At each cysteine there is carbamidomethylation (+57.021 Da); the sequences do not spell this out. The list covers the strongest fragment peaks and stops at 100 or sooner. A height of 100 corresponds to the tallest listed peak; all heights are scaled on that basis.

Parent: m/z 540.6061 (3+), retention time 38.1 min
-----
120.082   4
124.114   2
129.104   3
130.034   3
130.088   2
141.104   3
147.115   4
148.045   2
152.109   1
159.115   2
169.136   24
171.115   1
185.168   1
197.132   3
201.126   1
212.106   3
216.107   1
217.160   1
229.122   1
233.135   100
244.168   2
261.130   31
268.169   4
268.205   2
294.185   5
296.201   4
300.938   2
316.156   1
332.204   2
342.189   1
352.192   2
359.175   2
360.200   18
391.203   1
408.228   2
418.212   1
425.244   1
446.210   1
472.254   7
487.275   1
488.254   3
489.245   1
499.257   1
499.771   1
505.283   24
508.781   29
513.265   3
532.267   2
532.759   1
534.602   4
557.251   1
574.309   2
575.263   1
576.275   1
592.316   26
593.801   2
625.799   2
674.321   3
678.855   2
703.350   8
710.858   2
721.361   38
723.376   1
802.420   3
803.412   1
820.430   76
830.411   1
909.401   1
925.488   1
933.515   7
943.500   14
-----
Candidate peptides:
#1 QAGLSVLM(+15.99)DDRNER [0.90]
Modifications: oxidation on M8 | Theoretical neutral mass: 1618.7733 Da | Error: +14.3 ppm | Bond coverage: 4 of 13 | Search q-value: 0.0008 | Protein's organism: Carnobacterium maltaromaticum | Measured neutral mass: 1618.796 Da | Order not fixed by the main ion series: Q1-A2, G3-L4, S5-D10, N12-R14
Identified fragments: 352.192 -> b4-18, 418.212 -> y3, 534.602 -> prec-18^3, 574.309 -> y4, 625.799 -> y10^2, 710.858 -> y12^2

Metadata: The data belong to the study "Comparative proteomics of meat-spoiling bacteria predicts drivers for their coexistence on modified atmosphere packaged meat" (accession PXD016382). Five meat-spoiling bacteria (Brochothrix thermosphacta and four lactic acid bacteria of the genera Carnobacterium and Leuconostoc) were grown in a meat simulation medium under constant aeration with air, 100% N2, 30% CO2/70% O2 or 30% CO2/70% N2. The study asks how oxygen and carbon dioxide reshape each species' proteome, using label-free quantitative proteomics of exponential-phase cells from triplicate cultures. Sample details: material: bacterial cells; medium: meat simulation medium; time: exponential growth phase. The peptides result from digestion with trypsin. Instrument: Q Exactive HF-X; fragmentation: HCD.